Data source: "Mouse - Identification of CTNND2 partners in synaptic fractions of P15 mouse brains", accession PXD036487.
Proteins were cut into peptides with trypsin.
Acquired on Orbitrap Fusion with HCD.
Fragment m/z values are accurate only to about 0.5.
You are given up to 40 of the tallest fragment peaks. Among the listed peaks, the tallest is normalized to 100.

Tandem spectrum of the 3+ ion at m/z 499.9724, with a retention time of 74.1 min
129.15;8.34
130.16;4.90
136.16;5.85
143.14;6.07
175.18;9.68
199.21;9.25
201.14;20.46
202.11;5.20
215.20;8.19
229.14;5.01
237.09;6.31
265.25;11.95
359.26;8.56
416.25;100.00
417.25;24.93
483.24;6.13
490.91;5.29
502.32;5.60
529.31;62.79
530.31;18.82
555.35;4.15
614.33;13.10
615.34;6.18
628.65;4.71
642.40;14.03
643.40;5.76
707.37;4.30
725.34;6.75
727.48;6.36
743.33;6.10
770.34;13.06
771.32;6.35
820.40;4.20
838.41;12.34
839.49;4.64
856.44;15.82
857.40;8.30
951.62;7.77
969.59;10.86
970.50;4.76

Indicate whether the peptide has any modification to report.
No, nothing to report.

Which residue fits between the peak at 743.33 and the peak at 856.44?
The two peaks differ by 113.11; this matches leucine or isoleucine (L/I), residue mass 113.08.

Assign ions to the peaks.
y1 +R at 175.18 | y3 +AL at 359.26 | y4 +G at 416.25 | y5 +I at 529.31 | y5++ at 265.25 | y6 +L at 642.40 | y12++ at 628.65 | b7 at 743.33 | b8 +L at 856.44 | b9 +L at 969.59 | b7-H2O at 725.34 | b8-H2O at 838.41 | b9-H2O at 951.62 | a2 at 215.20 | y4 M+1 at 417.25 | y5 M+1 at 530.31 | y6 M+1 at 643.40 | b8 M+1 at 857.40 | b9 M+1 at 970.50

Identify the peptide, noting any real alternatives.
ELLKDGSLLIGALR
Confidence: very high

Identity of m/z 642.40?
The ion y6 gives the peak at m/z 642.40; it corresponds to the last 6 residues (LIGALR), charge 1+.

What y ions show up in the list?
y1, y3, y4, y5, y6 and y12.